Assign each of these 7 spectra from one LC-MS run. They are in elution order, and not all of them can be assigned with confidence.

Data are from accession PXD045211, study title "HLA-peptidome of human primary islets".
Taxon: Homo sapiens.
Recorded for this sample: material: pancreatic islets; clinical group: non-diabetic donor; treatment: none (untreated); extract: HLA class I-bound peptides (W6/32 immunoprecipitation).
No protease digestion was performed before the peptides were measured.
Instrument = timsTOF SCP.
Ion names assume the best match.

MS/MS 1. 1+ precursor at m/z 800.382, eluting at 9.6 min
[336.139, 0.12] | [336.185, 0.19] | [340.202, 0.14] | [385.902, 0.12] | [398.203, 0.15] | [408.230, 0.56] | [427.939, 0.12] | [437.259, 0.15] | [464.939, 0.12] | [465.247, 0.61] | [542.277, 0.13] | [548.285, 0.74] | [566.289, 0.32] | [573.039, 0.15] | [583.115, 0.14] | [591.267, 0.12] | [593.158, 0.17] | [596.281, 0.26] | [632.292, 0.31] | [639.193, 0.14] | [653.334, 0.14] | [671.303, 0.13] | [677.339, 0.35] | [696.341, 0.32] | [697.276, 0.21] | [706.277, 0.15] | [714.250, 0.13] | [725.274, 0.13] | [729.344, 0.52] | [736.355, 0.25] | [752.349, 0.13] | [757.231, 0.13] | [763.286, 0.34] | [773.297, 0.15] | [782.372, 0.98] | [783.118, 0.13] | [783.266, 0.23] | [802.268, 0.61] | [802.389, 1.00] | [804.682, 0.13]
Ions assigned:
  336.139 y3
  398.203 int PAAGT
  408.230 b5
  437.259 a6
  465.247 b6
  548.285 b7-H2O
  566.289 b7
  632.292 y7
  677.339 b8-H2O
  729.344 y8
  782.372 parent-H2O
ID: APPAAGTES
Probability: 99%
Mods: none | Chemical formula: C33H53N9O14 | Intensity explained: 44% | Backbone bonds with an ion: 5 of 8 | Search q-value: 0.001 | Taxon: Homo sapiens

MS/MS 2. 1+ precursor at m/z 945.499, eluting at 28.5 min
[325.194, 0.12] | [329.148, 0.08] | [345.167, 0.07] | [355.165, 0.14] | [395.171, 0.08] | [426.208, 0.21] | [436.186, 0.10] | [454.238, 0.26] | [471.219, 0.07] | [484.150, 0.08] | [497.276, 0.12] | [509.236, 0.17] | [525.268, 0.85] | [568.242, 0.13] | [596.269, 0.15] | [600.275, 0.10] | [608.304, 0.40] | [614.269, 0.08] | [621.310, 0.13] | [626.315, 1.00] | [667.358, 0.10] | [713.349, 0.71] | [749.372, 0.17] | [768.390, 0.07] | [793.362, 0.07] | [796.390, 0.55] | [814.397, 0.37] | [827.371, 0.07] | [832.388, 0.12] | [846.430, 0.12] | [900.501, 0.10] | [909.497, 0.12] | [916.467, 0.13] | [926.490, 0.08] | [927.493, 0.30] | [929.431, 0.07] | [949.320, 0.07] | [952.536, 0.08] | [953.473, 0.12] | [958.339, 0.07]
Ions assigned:
  325.194 b3
  329.148 int QEA
  355.165 int PQE
  454.238 b4
  497.276 a5
  525.268 b5
  608.304 b6-H2O
  621.310 y6
  626.315 b6
  713.349 b7
  749.372 y7
  796.390 b8-H2O
  814.397 b8
  846.430 y8
  927.493 parent-H2O
ID: VPQEATSTL
Probability: 99%
Mods: none | Chemical formula: C40H68N10O16 | Intensity explained: 68% | Backbone bonds with an ion: 8 of 8 | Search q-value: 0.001 | Taxon: Homo sapiens

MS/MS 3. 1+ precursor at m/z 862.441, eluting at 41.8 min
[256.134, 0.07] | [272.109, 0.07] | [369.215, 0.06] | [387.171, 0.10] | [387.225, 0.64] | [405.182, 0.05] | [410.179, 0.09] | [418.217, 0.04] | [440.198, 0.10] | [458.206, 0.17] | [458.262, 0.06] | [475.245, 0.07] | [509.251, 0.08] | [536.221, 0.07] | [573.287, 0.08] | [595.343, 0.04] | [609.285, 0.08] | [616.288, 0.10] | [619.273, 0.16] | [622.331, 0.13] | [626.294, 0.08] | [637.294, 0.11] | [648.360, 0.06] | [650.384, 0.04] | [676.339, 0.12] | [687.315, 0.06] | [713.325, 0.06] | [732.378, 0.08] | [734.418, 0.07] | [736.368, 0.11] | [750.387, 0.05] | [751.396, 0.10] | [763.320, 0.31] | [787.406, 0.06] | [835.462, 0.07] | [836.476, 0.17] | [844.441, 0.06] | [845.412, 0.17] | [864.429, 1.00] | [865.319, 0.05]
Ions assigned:
  256.134 int SAP
  369.215 y4-H2O
  387.171 b4-H2O
  387.225 y4
  405.182 b4
  458.206 b5-H2O
  458.262 y5
  626.294 b7-H2O
  676.339 y7
  713.325 b8-H2O
  845.412 parent-NH3
ID: SVMSAPASL
Probability: 99%
Mods: none | Chemical formula: C36H63N9O13S | Intensity explained: 31% | Backbone bonds with an ion: 3 of 8 | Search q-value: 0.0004 | Taxon: Homo sapiens

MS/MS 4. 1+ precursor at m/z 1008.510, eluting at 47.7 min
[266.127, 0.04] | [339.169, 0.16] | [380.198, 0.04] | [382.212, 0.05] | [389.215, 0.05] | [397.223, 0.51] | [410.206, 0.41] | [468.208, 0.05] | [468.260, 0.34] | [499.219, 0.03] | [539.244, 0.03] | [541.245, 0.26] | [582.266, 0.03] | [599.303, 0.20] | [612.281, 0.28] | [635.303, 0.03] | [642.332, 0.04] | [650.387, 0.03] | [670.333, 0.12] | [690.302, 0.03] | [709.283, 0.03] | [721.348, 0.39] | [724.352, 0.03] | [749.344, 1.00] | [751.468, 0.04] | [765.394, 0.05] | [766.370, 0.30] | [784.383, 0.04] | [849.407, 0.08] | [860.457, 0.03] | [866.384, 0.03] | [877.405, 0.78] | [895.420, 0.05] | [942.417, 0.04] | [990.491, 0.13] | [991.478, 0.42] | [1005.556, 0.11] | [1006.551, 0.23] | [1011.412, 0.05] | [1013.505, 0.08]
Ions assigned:
  266.127 int HQ
  339.169 b3
  382.212 a4
  397.223 y3
  410.206 b4
  468.208 int MAHQ
  468.260 y4
  541.245 b5
  599.303 y5
  612.281 b6
  670.333 y6
  721.348 a7
  749.344 b7
  784.383 y7
  849.407 a8
  877.405 b8
  990.491 parent-H2O
  991.478 parent-NH3
ID: [Gln->pyro-Glu]-QLNAMAHQI
Probability: 99%
Mods: cyclisation to pyroglutamate on the N-terminus | Chemical formula: C43H69N13O13S | Intensity explained: 79% | Backbone bonds with an ion: 7 of 8 | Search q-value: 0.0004 | Taxon: Homo sapiens

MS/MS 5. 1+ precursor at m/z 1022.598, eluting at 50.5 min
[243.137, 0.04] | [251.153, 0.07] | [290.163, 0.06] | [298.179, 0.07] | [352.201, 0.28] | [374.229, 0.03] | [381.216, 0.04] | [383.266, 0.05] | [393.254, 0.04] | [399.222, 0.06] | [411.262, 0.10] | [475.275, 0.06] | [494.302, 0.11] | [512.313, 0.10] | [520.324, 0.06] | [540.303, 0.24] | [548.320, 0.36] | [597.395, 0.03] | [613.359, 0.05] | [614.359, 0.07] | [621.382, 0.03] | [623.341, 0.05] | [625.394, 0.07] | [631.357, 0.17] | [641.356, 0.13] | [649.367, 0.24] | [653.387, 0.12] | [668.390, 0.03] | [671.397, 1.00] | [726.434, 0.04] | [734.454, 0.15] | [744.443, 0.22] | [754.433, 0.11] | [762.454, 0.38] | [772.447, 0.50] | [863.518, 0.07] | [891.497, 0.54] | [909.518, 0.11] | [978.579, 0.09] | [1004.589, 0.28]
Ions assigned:
  243.137 y2-H2O
  251.153 b2
  298.179 int TPV
  352.201 b3
  374.229 y3
  399.222 int TPVT
  411.262 int LTPV
  475.275 y4
  520.324 a5
  540.303 int PVTLE
  548.320 b5
  621.382 a6
  631.357 b6-H2O
  649.367 b6
  653.387 y6-H2O
  671.397 y6
  734.454 a7
  744.443 b7-H2O
  754.433 y7-H2O
  762.454 b7
  772.447 y7
  891.497 b8
  1004.589 parent-H2O
ID: HLTPVTLEL
Probability: 99%
Mods: none | Chemical formula: C47H79N11O14 | Intensity explained: 82% | Backbone bonds with an ion: 6 of 8 | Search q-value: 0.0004

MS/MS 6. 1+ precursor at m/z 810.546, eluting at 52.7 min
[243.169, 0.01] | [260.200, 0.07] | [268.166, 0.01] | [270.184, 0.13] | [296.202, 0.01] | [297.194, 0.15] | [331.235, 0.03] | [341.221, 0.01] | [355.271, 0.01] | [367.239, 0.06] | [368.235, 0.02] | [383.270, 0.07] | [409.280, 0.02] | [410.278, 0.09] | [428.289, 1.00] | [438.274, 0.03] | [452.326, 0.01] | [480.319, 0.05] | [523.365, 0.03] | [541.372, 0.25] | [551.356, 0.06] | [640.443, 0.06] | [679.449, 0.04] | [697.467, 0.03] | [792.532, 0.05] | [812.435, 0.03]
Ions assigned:
  260.200 y2
  270.184 b3
  297.194 int PAK
  331.235 y3
  355.271 a4
  383.270 b4
  410.278 y4-H2O
  428.289 y4
  452.326 a5
  480.319 b5
  523.365 a6
  541.372 y5
  551.356 b6
  640.443 y6
  679.449 b7
  792.532 parent-H2O
ID: GLVLPAKL
Probability: 80%
Could also be: LGVLPALK (confidence 15%)

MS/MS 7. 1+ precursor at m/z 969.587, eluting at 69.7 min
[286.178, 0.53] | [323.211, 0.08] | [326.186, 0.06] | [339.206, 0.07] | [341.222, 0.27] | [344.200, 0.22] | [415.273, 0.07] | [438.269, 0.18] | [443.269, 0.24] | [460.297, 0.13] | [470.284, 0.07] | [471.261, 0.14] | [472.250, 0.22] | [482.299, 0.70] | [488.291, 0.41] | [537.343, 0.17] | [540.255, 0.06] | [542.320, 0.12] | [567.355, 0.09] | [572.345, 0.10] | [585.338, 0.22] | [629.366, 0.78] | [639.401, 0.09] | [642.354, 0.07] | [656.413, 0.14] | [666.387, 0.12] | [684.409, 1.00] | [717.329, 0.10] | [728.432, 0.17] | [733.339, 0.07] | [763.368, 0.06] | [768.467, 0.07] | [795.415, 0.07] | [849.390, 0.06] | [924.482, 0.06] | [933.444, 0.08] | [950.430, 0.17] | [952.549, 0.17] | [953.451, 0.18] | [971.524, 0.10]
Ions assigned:
  286.178 y3
  341.222 b3
  344.200 int VFP
  443.269 int VFPV
  460.297 a4
  470.284 b4-H2O
  471.261 b4-NH3
  482.299 y5
  488.291 b4
  585.338 b5
  629.366 y6
  656.413 a6
  666.387 b6-H2O
  684.409 b6
  728.432 y7
  952.549 parent-NH3
ID: QIVFPVPGI
Probability: 99%
Mods: none | Chemical formula: C48H76N10O11 | Intensity explained: 69% | Backbone bonds with an ion: 5 of 8 | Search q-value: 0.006 | Taxon: Homo sapiens